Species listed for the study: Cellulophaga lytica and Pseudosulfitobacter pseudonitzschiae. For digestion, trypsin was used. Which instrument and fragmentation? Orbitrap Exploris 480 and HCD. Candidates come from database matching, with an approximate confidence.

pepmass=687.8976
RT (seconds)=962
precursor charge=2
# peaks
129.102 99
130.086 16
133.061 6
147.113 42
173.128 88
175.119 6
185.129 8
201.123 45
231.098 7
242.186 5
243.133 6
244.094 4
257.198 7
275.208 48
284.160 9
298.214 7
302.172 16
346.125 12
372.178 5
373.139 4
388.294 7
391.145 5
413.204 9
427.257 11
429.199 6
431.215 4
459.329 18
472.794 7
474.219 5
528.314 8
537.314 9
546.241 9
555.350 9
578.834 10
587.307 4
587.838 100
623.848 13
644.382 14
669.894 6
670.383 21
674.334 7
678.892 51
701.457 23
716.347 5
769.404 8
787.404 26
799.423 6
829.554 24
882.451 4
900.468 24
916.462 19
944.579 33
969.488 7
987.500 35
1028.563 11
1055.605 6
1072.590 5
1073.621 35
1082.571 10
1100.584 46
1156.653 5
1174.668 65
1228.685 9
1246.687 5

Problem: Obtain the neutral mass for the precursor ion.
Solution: M = (m/z − 1.00728) × 2 = 1373.781 Da.

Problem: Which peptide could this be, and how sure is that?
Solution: SLTEDKLEAIKK
Reliability: 99%

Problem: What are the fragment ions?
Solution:
147.113,y1
275.208,y2
388.294,y3
459.329,y4
701.457,y6
829.554,y7
944.579,y8
472.794,y8²⁺
1073.621,y9
537.314,y9²⁺
1174.668,y10
587.838,y10²⁺
644.382,y11²⁺
201.123,b2
302.172,b3
431.215,b4
546.241,b5
674.334,b6
916.462,b8
987.500,b9
1100.584,b10
1228.685,b11
129.102,y1-H2O
130.086,y1-NH3
257.198,y2-H2O
1055.605,y9-H2O
528.314,y9-H2O²⁺
1156.653,y10-H2O
578.834,y10-H2O²⁺
284.160,b3-H2O
413.204,b4-H2O
769.404,b7-H2O
969.488,b9-H2O
1082.571,b10-H2O
173.128,a2
1072.590,a10
678.892,prec-H2O²⁺
185.129,int(AI)
231.098,int(TE)
242.186,int(KL)
243.133,int(LE)
346.125,int(TED)
427.257,int(LEAI)
474.219,int(TEDK)

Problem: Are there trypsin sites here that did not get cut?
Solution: Cleavage did not occur after K6 and K11; the total is 2.

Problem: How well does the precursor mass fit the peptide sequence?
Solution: The m/z calculates to 687.8956, so the error is +2.9 ppm.